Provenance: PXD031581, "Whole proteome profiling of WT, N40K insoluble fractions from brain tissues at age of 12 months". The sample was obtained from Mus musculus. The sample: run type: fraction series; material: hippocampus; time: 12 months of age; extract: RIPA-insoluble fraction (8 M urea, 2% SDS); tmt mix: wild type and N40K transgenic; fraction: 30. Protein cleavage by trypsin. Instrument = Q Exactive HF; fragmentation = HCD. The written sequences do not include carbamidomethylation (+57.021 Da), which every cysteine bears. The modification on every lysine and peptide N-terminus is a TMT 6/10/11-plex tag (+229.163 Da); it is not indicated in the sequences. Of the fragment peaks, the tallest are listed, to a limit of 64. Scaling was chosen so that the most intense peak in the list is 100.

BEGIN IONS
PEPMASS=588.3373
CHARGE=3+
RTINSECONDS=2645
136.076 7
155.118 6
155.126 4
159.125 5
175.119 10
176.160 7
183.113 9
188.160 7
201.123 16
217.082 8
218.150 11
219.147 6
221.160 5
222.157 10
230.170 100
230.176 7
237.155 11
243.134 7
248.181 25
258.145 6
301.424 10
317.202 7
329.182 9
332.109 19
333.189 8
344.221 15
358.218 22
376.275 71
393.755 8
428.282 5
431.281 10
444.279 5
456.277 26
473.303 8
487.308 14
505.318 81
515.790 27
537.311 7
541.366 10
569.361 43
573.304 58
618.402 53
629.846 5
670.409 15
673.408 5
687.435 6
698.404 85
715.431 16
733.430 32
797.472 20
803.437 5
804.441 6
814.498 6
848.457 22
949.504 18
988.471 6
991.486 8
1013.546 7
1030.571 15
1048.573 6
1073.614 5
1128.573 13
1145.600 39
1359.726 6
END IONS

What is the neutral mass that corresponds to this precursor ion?
It comes to 1761.990 Da, via (m/z − 1.00728) × 3.

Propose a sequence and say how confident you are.
SRLEVTDDLEK - 99%

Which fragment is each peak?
[(230.170, "whole tag"), (698.404, "b4-NH3"), (505.318, "y2"), (376.275, "y1"), (573.304, "b8++"), (618.402, "y3"), (569.361, "b3-NH3"), (1145.600, "b8"), (733.430, "y4"), (515.790, "b7++"), (456.277, "b2-NH3"), (358.218, "b4++"), (848.457, "y5"), (797.472, "b5-NH3"), (332.109, "int TDD"), (949.504, "y6"), (201.123, "int VT"), (715.431, "b4"), (1030.571, "b7"), (487.308, "y2-H2O"), (1128.573, "b8-NH3"), (237.155, "b2++"), (183.113, "int VT-H2O"), (473.303, "b2"), (217.082, "int TD"), (1013.546, "b7-NH3"), (243.134, "int LE"), (317.202, "b1"), (687.435, "a4"), (1048.573, "y7"), (814.498, "b5"), (629.846, "b9++")]

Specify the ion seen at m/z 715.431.
At m/z 715.431 the ion is b4, which denotes the first 4 residues (SRLE), charge 1+.